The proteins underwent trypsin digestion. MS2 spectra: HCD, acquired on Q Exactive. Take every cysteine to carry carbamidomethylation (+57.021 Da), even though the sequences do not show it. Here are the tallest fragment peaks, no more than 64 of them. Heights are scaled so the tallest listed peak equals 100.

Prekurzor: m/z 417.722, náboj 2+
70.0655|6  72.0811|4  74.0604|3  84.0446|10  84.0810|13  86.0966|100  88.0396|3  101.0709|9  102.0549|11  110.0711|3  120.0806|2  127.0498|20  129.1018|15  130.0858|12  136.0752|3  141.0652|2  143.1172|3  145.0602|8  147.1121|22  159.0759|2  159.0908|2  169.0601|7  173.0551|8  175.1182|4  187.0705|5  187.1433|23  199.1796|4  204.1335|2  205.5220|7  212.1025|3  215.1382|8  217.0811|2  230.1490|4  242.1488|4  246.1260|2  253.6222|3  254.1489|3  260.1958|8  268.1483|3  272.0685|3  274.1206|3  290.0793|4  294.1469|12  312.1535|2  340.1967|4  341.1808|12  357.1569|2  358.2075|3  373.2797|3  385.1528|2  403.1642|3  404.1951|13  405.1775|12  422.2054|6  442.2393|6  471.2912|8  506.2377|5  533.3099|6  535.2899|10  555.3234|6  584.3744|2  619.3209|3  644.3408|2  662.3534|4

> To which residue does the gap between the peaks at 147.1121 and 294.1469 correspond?
The residue matching the gap of 147.0348 is methionine (M) with oxidation, residue mass 147.0354.

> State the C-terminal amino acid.
Lysine, i.e. K.

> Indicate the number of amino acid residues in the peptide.
It contains 7 residues.

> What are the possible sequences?
EGLLQM(ox)K, 99%

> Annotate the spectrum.
147.1121 (y(1)), 294.1469 (y(2)), 422.2054 (y(3)), 535.2899 (y(4)), 268.1483 (y(4)^2), 187.0705 (b(2)), 129.1018 (y(1)-H2O), 130.0858 (y(1)-NH3), 230.1490 (y(2)-CH4SO), 358.2075 (y(3)-CH4SO), 404.1951 (y(3)-H2O), 405.1775 (y(3)-NH3), 471.2912 (y(4)-CH4SO), 584.3744 (y(5)-CH4SO), 169.0601 (b(2)-H2O), 102.0549 (a(1)), 159.0759 (a(2)), 242.1488 (internal-LQ), 84.0446 (immonium E-H2O), 84.0810 (immonium K-NH3), 86.0966 (immonium L/I), 101.0709 (immonium Q)